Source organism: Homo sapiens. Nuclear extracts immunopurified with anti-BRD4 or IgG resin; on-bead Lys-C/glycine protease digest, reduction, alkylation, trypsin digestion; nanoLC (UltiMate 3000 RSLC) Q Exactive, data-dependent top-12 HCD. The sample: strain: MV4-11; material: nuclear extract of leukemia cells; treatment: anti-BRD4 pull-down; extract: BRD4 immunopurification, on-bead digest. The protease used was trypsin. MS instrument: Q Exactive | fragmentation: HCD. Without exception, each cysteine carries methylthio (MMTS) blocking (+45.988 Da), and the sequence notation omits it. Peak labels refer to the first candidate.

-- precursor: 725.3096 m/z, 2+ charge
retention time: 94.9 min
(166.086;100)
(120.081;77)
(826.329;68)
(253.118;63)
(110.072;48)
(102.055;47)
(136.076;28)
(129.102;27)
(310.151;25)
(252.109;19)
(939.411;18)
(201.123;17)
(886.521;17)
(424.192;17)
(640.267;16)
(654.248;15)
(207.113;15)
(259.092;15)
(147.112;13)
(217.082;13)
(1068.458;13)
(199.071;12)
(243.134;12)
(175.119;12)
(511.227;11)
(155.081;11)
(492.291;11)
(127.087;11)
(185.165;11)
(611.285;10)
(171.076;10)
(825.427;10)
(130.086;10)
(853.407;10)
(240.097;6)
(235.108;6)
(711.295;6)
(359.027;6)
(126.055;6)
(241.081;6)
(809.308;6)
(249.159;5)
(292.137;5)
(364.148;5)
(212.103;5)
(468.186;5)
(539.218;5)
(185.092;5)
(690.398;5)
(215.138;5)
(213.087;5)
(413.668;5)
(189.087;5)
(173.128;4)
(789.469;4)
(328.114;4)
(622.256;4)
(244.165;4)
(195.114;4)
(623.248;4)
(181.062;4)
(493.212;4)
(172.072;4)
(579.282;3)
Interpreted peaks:
m/z 166.086: y1
m/z 253.118: y2
m/z 310.151: b3
m/z 424.192: b4
m/z 511.227: b5
m/z 640.267: b6
m/z 711.295: b7
m/z 826.329: b8
m/z 413.668: b8 2+
m/z 939.411: b9
m/z 1068.458: b10
m/z 235.108: y2-H2O
m/z 364.148: y3-H2O
m/z 155.081: b2-H2O
m/z 292.137: b3-H2O
m/z 493.212: b5-H2O
m/z 622.256: b6-H2O
m/z 623.248: b6-NH3
m/z 809.308: b8-NH3
m/z 189.087: internal SE-CO
m/z 199.071: internal SE-H2O
m/z 215.138: internal LE-CO
m/z 217.082: internal SE
m/z 241.081: internal EE-H2O
m/z 243.134: internal LE
m/z 252.109: internal HN
m/z 259.092: internal EE
m/z 468.186: internal HNSE
m/z 102.055: E immonium
m/z 110.072: H immonium
m/z 120.081: F immonium
Peptide: TAHNSEADLEESF
Confidence: 99%
Modified residues: none
Chemical formula: C60H88N16O26
Calculated monoisotopic mass: 1448.6056 Da
Share of listed intensity explained: 68%
Bond coverage: 10 of 12
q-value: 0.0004
From protein: PHD finger protein 6 (PHF6, Q8IWS0)
Organism: Homo sapiens
Residues the ladder does not order: T1-H3